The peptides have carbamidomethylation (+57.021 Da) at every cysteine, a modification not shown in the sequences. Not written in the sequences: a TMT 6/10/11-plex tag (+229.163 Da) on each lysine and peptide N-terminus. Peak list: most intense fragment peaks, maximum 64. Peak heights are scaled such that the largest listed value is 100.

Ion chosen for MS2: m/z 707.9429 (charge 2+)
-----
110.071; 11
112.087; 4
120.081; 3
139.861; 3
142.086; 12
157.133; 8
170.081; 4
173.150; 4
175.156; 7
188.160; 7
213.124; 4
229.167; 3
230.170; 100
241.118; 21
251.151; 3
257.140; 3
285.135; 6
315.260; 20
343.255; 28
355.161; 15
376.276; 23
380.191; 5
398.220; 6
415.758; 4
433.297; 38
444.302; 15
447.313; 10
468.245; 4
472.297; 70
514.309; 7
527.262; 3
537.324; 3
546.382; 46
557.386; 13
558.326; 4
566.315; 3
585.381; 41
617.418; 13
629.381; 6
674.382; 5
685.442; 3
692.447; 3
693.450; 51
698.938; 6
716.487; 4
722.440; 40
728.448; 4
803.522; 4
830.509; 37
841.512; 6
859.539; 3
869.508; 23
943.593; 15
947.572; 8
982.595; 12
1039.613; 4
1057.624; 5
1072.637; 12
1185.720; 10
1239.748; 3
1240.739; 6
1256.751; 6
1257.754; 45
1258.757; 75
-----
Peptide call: LELHFLGK
Assignment confidence: high, 99%
Modified residues: only the fixed ones
Elemental formula: C62[13C]8H113N13[15N]2O15
Monoisotopic mass: 1413.8750 Da
Share of listed intensity explained: 66%
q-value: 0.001
Observed mass: 1413.871 Da
Residues whose order the peaks leave open: none
Peak assignments:
376.276 → y1+
433.297 → y2+
546.382 → y3+
693.450 → y4+
830.509 → y5+
415.758 → y5++
943.593 → y6+
1072.637 → y7+
343.255 → b1+
472.297 → b2+
585.381 → b3+
722.440 → b4+
869.508 → b5+
982.595 → b6+
1039.613 → b7+
315.260 → a1+
444.302 → a2+
557.386 → a3+
841.512 → a5+
698.938 → parent-H2O++
251.151 → internal LH
257.140 → internal HF-CO
285.135 → internal HF
380.191 → internal ELH
398.220 → internal LHF
527.262 → internal ELHF
110.071 → imm(H)
120.081 → imm(F)
230.170 → tag ion

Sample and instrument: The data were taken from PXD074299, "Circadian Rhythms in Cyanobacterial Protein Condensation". The sample was sourced from Synechococcus elongatus PCC 7942 = FACHB-805. Conditions of this sample: strain: PCC 7942; time: dusk; extract: soluble supernatant fraction. Proteins were proteolysed with trypsin. MS/MS on Orbitrap Fusion Lumos, fragmentation by HCD.